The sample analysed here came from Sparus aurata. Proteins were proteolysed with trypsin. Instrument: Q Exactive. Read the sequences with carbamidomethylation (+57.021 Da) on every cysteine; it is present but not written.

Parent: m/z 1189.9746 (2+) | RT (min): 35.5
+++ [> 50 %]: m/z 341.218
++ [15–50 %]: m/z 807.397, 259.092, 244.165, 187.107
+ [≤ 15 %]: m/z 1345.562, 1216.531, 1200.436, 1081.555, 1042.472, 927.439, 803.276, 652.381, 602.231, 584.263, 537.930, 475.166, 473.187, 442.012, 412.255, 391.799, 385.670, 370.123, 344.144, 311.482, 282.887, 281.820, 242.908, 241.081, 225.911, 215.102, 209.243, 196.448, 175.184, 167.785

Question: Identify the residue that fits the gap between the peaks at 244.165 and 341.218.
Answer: The distance between the peaks is 97.053, which fits the residue mass of proline (P), 97.053.

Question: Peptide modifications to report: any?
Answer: No, nothing to report.

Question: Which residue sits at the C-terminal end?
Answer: Lysine [K].

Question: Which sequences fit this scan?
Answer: {"DVEEESSEEESSDGEEEAAPPK": "almost certain"}

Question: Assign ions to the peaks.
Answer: 341.218 (y3), 244.165 (y2), 187.107 (a2), 259.092 (int EE), 1216.531 (y12), 473.187 (b4), 215.102 (b2), 412.255 (y4), 1345.562 (y13), 927.439 (y9), 241.081 (int EE-H2O), 602.231 (b5), 1042.472 (y10), 475.166 (int EEES), 344.144 (b3)

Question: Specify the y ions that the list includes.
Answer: y2, y3, y4, y9, y10, y12 and y13.

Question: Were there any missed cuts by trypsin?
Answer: It has none.